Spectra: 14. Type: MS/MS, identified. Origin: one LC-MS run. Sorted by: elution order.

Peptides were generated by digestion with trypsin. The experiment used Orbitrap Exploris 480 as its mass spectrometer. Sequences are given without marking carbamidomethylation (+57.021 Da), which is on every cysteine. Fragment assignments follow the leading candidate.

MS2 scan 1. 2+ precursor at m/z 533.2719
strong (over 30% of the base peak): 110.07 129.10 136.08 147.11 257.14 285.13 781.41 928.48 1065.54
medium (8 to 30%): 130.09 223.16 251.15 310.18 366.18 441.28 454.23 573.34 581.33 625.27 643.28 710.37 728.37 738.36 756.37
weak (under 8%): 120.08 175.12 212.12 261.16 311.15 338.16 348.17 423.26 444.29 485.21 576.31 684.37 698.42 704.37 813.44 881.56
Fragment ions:
y1+ +K 147.11
y2+ +Y 310.18
y3+ +L 423.26
y5+ +GT 581.33
y6+ +E 710.37
y7+ +A 781.41
y8+ +F 928.48
b2+ +HF 285.13
b4+ +AE 485.21
b6+ +GT 643.28
b7+ +L 756.37
y1-H2O+ 129.10
y1-NH3+ 130.09
b3-H2O+ 338.16
b6-H2O+ 625.27
b7-H2O+ 738.36
a2+ 257.14
a7+ 728.37
parent+ 1065.54
imm. H 110.07
imm. F 120.08
imm. Y 136.08
Call: HFAEGTLYK
Estimated confidence: secure
Not ruled out: -
Elemental formula: C50H72N12O14
Bonds covered: 7 of 8
Observed mass: 1064.529 Da
Residues whose order the peaks leave open: G5-T6

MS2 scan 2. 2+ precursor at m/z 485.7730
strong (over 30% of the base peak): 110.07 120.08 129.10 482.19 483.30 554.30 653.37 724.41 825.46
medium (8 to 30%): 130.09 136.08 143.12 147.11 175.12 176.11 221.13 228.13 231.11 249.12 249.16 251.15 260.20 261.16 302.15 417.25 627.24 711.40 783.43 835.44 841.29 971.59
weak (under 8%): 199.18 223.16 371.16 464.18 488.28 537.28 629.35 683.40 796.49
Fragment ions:
y1+ +K 147.11
y7++ 417.25
b2+ +HL 251.15
y1-H2O+ 129.10
y1-NH3+ 130.09
a2+ 223.16
imm. H 110.07
Call: HLAM(ox)ILEK
Estimated confidence: probable
Not ruled out: -
Elemental formula: C43H75N11O12S
Bonds covered: 3 of 7
Observed mass: 969.531 Da
Residues whose order the peaks leave open: A3-E7
Probable co-eluting peptide: FTAVHLER, 2+, precursor 486.77. Ions: y1+ 175.12, b2+ 249.12, y4+ 554.30, y5+ 653.37, y6+ 724.41, y7+ 825.46

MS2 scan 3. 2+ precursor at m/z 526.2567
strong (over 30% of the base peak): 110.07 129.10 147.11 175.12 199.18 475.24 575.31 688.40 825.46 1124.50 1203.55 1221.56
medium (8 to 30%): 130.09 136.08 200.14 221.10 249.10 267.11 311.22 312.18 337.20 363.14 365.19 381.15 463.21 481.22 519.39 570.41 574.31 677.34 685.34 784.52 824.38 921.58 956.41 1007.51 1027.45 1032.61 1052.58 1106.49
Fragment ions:
y1+ +K 147.11
y7+ 824.38
y1-H2O+ 129.10
y1-NH3+ 130.09
a2+ 200.14
Call: NLENEFGTK
Estimated confidence: probable
Not ruled out: -
Elemental formula: C45H70N12O17
Bonds covered: 2 of 8
Observed mass: 1050.499 Da
Residues whose order the peaks leave open: N1-L2, E3-T8

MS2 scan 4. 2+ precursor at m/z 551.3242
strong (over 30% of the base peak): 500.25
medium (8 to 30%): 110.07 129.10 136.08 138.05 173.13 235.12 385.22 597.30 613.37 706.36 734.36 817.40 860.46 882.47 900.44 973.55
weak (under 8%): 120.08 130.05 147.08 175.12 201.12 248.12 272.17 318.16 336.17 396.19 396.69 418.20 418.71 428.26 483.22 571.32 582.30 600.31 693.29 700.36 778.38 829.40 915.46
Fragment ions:
y1+ +R 175.12
y2+ +P 272.17
y7+ 860.46
y8+ +L 973.55
imm. F 120.08
Call: KLQEFLAPR
Estimated confidence: probable
Not ruled out: -
Elemental formula: C51H84N14O13
Bonds covered: 4 of 8
Observed mass: 1100.634 Da
Residues whose order the peaks leave open: Q3-A7

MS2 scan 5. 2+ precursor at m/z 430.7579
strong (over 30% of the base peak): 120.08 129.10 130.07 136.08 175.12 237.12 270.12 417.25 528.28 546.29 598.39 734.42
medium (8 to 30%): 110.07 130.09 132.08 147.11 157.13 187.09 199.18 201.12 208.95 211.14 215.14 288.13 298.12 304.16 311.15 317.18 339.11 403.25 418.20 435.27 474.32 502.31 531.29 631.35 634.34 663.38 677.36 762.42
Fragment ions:
y1+ +K 147.11
y6+ 634.34
y1-H2O+ 129.10
y1-NH3+ 130.09
a2+ 199.18
Call: LLELTSGK
Estimated confidence: probable
Not ruled out: -
Elemental formula: C38H69N9O13
Bonds covered: 2 of 7
Observed mass: 859.501 Da
Residues whose order the peaks leave open: E3-G7

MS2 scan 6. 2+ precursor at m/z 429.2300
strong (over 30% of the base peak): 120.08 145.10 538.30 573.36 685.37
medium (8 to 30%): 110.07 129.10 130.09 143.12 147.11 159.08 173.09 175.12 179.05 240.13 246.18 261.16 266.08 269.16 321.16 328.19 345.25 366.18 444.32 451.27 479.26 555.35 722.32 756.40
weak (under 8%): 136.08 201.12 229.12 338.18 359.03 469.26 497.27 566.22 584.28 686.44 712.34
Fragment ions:
y1+ +R 175.12
y2+ +Y 338.18
y3+ +I 451.27
y4+ +S 538.30
y5+ +F 685.37
y6+ +A 756.40
b2+ +TA 173.09
y2-NH3+ 321.16
a2+ 145.10
int. SI 201.12
imm. F 120.08
imm. Y 136.08
Call: TAFSIYR
Estimated confidence: secure
Not ruled out: -
Elemental formula: C40H60N10O11
Bonds covered: 6 of 6
Observed mass: 856.445 Da
Residues whose order the peaks leave open: none

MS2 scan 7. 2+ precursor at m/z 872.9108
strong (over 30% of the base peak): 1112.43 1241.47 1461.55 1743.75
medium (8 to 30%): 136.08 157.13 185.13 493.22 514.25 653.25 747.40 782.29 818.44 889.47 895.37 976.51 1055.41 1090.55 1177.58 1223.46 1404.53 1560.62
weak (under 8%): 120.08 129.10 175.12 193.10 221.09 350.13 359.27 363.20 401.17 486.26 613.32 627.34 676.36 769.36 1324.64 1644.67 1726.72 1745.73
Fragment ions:
y8+ 676.36
y9+ +A 747.40
y10+ +A 818.44
y11+ +A 889.47
y12+ +S 976.51
y13+ +N 1090.55
y14+ +S 1177.58
y15+ +F 1324.64
y1-H2O+ 129.10
imm. F 120.08
Call: EGSFFSNSAAASTGGAGVK
Estimated confidence: probable
Not ruled out: -
Elemental formula: C74H113N21O28
Bonds covered: 8 of 18
Observed mass: 1743.807 Da
Residues whose order the peaks leave open: E1-F4, S12-K19
Probable co-eluting peptide: IAVGYEGCLECGTCR, 2+, precursor 872.88. Ions: y1+ 175.12, b2+ 185.13, y4+ 493.22, y5+ 653.25, y6+ 782.29, y7+ 895.37, y8+ 1055.41, y9+ 1112.43, y10+ 1241.47, y11+ 1404.53, y12+ 1461.55, y13+ 1560.62

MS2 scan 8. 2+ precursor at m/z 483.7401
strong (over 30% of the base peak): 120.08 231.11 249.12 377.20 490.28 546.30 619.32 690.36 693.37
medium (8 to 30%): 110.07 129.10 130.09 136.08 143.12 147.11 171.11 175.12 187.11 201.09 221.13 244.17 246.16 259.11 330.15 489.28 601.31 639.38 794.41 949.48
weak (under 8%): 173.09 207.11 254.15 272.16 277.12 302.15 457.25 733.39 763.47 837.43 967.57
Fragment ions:
y1+ +R 175.12
y2+ +A 246.16
y3+ +M 377.20
y4+ +L 490.28
y5+ +E 619.32
y6+ +A 690.36
y7+ +F 837.43
b2+ +EF 277.12
y5-H2O+ 601.31
b2-H2O+ 259.11
b3-H2O+ 330.15
a2+ 249.12
int. AE-CO 173.09
int. AE 201.09
imm. F 120.08
Call: EFAELMAR
Estimated confidence: secure
Not ruled out: -
Elemental formula: C42H67N11O13S
Bonds covered: 7 of 7
Observed mass: 965.466 Da
Residues whose order the peaks leave open: none

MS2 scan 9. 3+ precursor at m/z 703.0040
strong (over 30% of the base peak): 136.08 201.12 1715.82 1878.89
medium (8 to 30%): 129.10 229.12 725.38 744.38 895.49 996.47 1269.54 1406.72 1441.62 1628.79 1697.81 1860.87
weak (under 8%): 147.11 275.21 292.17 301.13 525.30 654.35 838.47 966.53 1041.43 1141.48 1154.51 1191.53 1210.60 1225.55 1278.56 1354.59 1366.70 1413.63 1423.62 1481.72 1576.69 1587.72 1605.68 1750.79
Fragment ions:
y1+ +K 147.11
y2+ +K 275.21
y4+ +SY 525.30
y5+ +E 654.35
y6+ +A 725.38
y7+ +L 838.47
y8+ +G 895.49
y9+ +A 966.53
y11+ +DE 1210.60
y12+ +R 1366.70
y13+ +D 1481.72
y14+ +F 1628.79
y15+ +S 1715.82
y16+ +Y 1878.89
b2+ +DL 229.12
b9+ 1141.48
b11+ +AG 1269.54
y1-H2O+ 129.10
y15-H2O+ 1697.81
y16-H2O+ 1860.87
a2+ 201.12
int. YK 292.17
imm. Y 136.08
Call: DLYSFDRDEAGLAESYKK
Estimated confidence: secure
Not ruled out: -
Elemental formula: C93H139N23O33
Bonds covered: 14 of 17
Observed mass: 2105.990 Da
Residues whose order the peaks leave open: D1-L2, D8-E9, S15-Y16

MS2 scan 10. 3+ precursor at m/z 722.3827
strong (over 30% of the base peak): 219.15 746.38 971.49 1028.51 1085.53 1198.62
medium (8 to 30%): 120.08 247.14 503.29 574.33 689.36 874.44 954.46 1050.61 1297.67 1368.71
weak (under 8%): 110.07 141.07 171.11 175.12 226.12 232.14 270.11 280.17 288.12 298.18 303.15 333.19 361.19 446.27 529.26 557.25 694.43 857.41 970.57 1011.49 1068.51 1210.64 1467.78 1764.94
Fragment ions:
y10+ 1050.61
y11+ +C 1210.64
y12+ +S 1297.67
y13+ +A 1368.71
y14+ +V 1467.78
y17+ +PSL 1764.94
b3+ +GTE 288.12
b2-H2O+ 141.07
b3-H2O+ 270.11
Call: GTEIPSLVASCPTGAIRPNPK
Estimated confidence: probable
Not ruled out: -
Elemental formula: C93H157N27O30S
Bonds covered: 7 of 20
Observed mass: 2164.126 Da
Residues whose order the peaks leave open: G1-E3, P5-L7, P12-K21

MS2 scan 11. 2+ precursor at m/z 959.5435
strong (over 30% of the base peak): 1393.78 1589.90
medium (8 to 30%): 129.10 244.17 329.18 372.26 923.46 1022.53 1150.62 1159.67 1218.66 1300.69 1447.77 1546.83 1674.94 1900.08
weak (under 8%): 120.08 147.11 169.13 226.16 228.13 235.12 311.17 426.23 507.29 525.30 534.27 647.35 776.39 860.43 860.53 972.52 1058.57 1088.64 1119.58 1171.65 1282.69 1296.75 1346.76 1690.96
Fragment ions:
y1+ +K 147.11
y2+ +P 244.17
y3+ +K 372.26
y7+ 860.53
y9+ +EV 1088.64
y10+ +A 1159.67
y11+ +H 1296.75
y12+ +P 1393.78
y14+ +PV 1589.90
y15+ +T 1690.96
b3+ +VGA 228.13
b4+ +T 329.18
b5+ +P 426.23
b6+ +V 525.30
b11+ 1058.57
b12+ +L 1171.65
b13+ +E 1300.69
b14+ +F 1447.77
b15+ +V 1546.83
b16+ +K 1674.94
y2-H2O+ 226.16
b4-H2O+ 311.17
b6-H2O+ 507.29
b13-H2O+ 1282.69
a2+ 129.10
int. PH 235.12
int. PHAEV 534.27
int. PHAEVL 647.35
imm. F 120.08
Call: VGATPVPHAEVLEFVKPK
Estimated confidence: secure
Not ruled out: -
Elemental formula: C90H144N22O24
Bonds covered: 14 of 17
Observed mass: 1917.072 Da
Residues whose order the peaks leave open: V1-A3, E10-V11

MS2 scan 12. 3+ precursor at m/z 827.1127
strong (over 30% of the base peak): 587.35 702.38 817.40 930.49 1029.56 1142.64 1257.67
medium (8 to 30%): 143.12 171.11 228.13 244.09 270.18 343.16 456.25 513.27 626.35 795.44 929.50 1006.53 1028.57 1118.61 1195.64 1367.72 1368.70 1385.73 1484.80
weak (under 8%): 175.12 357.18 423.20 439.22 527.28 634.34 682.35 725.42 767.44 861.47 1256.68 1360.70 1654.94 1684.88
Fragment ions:
y6+ 634.34
y8+ +NL 861.47
y11+ +SGL 1118.61
y14+ +GGQ 1360.70
y17+ +PNL 1684.88
b6+ 682.35
b7+ +L 795.44
b9+ +PN 1006.53
a7+ 767.44
Call: ERPDALLPNLGGQSGLNLSSELAK
Estimated confidence: probable
Not ruled out: -
Elemental formula: C106H179N31O37
Bonds covered: 7 of 23
Observed mass: 2478.316 Da
Residues whose order the peaks leave open: E1-L6, P8-N9, G11-Q13, S14-L16, N17-L18, S19-K24
Probable co-eluting peptide: AVVQDIVLDNGELLR, 2+, precursor 827.46. Ions: b2+ 171.11, y1+ 175.12, b3+ 270.18, b5+ 513.27, y5+ 587.35, b6+ 626.35, b7+ 725.42, y8+ 929.50, y9+ 1028.57, y11+ 1256.68

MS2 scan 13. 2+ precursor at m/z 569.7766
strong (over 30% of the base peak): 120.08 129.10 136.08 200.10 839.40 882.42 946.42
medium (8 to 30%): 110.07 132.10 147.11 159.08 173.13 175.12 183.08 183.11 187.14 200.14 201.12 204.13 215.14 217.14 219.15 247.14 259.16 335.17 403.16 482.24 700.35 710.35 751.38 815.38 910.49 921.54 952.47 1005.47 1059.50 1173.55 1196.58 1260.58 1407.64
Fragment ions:
y1+ +K 147.11
y2+ +G 204.13
y3+ +M 335.17
y4+ +F 482.24
y6+ +DL 710.35
y7+ +E 839.40
y1-H2O+ 129.10
a2+ 159.08
imm. F 120.08
Call: ADLEDLFMGK
Estimated confidence: secure
Not ruled out: -
Elemental formula: C50H79N11O17S
Bonds covered: 6 of 9
Observed mass: 1137.539 Da
Residues whose order the peaks leave open: A1-L3, D5-L6
Probable co-eluting peptide: AQVFSNIMDM(ox)MFKK, 3+, precursor 569.28. Ions: b2+ 200.10, y5+ 700.35, y6+ 815.38, y7+ 946.42, y8+ 1059.50, y9+ 1173.55, y10+ 1260.58, y11+ 1407.64

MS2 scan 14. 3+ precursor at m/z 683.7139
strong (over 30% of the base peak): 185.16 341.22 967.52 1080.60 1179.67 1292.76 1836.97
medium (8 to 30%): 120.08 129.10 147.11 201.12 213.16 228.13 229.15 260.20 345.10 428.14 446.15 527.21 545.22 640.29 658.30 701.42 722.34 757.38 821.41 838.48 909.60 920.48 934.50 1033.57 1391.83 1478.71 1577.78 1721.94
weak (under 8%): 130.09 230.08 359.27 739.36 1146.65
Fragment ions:
y1+ +K 147.11
y2+ +I 260.20
y3+ +V 359.27
y6+ +NLD 701.42
y7+ +H 838.48
y8+ +E 967.52
y9+ +I 1080.60
y10+ +V 1179.67
y11+ +L 1292.76
y12+ +V 1391.83
y16+ 1721.94
y17+ +D 1836.97
b2+ +LV 213.16
b7+ 658.30
b8+ +V 757.38
y1-H2O+ 129.10
y1-NH3+ 130.09
b7-H2O+ 640.29
b8-H2O+ 739.36
a2+ 185.16
int. TV 201.12
int. NL 228.13
int. DGG 230.08
int. DGGD 345.10
Call: LVDGGDTVLVIEHNLDVIK
Estimated confidence: secure
Not ruled out: -
Elemental formula: C91H153N23O30
Bonds covered: 12 of 18
Observed mass: 2048.120 Da
Residues whose order the peaks leave open: L1-V2, G4-T7, N14-D16